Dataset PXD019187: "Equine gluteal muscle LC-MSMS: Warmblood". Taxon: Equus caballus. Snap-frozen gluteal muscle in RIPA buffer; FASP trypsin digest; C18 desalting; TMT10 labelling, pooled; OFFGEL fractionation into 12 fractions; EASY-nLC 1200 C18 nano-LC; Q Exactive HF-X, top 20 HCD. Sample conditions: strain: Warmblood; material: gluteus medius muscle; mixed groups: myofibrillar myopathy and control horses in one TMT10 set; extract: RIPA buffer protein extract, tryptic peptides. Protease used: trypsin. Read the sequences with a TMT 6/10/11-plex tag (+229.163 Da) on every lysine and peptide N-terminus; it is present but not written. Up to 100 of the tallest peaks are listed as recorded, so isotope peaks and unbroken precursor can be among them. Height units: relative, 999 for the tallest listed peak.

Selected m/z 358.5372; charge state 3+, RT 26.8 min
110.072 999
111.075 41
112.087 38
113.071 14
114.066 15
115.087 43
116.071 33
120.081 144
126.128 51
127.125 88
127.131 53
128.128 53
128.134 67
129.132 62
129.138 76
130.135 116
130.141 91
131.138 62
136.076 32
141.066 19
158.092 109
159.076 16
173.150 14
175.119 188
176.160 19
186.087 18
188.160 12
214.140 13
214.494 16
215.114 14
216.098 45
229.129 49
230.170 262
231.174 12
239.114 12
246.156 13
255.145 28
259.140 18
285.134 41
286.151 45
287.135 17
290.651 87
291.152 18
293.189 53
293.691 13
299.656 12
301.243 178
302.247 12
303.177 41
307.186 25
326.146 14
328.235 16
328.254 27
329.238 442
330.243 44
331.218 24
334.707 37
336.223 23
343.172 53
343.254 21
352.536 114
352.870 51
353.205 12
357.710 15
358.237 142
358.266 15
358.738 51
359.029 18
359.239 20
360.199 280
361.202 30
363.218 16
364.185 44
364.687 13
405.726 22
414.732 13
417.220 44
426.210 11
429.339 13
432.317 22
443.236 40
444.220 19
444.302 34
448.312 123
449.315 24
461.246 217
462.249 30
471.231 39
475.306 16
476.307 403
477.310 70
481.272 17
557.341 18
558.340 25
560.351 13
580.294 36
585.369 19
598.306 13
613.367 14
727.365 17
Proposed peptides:
1) VFHTGGAR	very strong
Monoisotopic mass: 1072.5981 Da
Precursor error: -7.7 ppm
Matched intensity: 84%
Order taken from the database: none
Annotation:
m/z 110.072: immonium H
m/z 111.075: immonium H 13C
m/z 112.087: immonium R-NH3
m/z 120.081: immonium F
m/z 126.128: reporter
m/z 127.125: reporter
m/z 127.131: reporter
m/z 128.128: reporter
m/z 128.134: reporter
m/z 129.132: reporter
m/z 129.138: reporter
m/z 130.135: reporter
m/z 130.141: reporter
m/z 131.138: reporter
m/z 141.066: int. TG-H2O
m/z 158.092: y1-NH3
m/z 159.076: int. TG
m/z 175.119: y1
m/z 186.087: int. GGA
m/z 216.098: int. TGG
m/z 229.129: y2-NH3
m/z 230.170: intact tag
m/z 231.174: intact tag 13C
m/z 239.114: int. HT
m/z 246.156: y2
m/z 285.134: int. FH
m/z 286.151: y3-NH3
m/z 287.135: int. TGGA
m/z 290.651: y6-H2O²⁺
m/z 291.152: y6-H2O²⁺ 13C
m/z 299.656: y6²⁺
m/z 301.243: a1
m/z 302.247: a1 13C
m/z 303.177: y3
m/z 307.186: b3²⁺
m/z 329.238: b1
m/z 330.243: b1 13C
m/z 343.172: y4-NH3
m/z 352.536: prec-H2O³⁺
m/z 352.870: prec-H2O³⁺ 13C
m/z 353.205: prec-H2O³⁺ 13C2
m/z 360.199: y4
m/z 361.202: y4 13C
m/z 364.185: y7-H2O²⁺
m/z 364.687: y7-H2O²⁺ 13C
m/z 405.726: b6-H2O²⁺
m/z 414.732: b6²⁺
m/z 443.236: y5-H2O
m/z 444.220: y5-NH3
m/z 448.312: a2
m/z 449.315: a2 13C
m/z 461.246: y5
m/z 462.249: y5 13C
m/z 476.307: b2
m/z 477.310: b2 13C
m/z 580.294: y6-H2O
m/z 585.369: a3
m/z 598.306: y6
m/z 613.367: b3
m/z 727.365: y7-H2O